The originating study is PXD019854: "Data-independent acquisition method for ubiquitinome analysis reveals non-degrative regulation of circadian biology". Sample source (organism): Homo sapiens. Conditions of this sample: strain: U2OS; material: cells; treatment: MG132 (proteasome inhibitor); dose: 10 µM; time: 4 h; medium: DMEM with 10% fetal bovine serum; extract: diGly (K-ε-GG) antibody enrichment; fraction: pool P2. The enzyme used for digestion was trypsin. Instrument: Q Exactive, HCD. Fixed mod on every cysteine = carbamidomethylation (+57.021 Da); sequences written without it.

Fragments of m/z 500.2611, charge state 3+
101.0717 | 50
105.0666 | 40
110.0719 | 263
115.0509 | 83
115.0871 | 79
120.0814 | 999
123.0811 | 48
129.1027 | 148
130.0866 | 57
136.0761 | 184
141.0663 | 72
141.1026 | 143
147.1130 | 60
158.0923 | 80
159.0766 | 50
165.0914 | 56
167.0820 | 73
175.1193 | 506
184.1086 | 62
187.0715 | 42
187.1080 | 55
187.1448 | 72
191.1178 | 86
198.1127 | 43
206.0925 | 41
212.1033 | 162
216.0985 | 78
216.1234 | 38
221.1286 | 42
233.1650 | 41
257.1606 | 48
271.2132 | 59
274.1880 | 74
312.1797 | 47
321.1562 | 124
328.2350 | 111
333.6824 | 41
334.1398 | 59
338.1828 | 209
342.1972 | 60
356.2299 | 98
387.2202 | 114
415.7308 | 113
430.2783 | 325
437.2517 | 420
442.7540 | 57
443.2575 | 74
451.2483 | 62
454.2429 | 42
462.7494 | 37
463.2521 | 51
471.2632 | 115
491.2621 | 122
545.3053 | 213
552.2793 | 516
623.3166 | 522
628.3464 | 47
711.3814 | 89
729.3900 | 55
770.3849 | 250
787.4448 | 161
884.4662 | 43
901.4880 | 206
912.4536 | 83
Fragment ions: 175.1193 (y1 +R), 338.1828 (y2 +Y), 437.2517 (y3 +V), 552.2793 (y4 +D), 623.3166 (y5 +A), 770.3849 (y6 +F), 356.2299 (b2 +K(gg)I), 443.2575 (b3 +S), 628.3464 (b5 +QG), 729.3900 (b6 +T), 158.0923 (y1-NH3), 321.1562 (y2-NH3), 711.3814 (b6-H2O), 328.2350 (a2), 141.0663 (internal GT-H2O), 159.0766 (internal GT), 187.0715 (internal AD), 216.0985 (internal SQ), 334.1398 (internal FAD), 101.0717 (imm. Q), 120.0814 (imm. F), 136.0761 (imm. Y)
Possible identities: {"K(gg)ISQGTFADVYR": "confident, 99%"}
Theoretical neutral mass: 1497.7576 Da
Intensity explained: 55%
Cleavages seen: 9 of 11
Source protein: Interleukin-1 receptor-associated kinase-like 2 (IRAK2, O43187)
Protein positions: 215-226
Species: Homo sapiens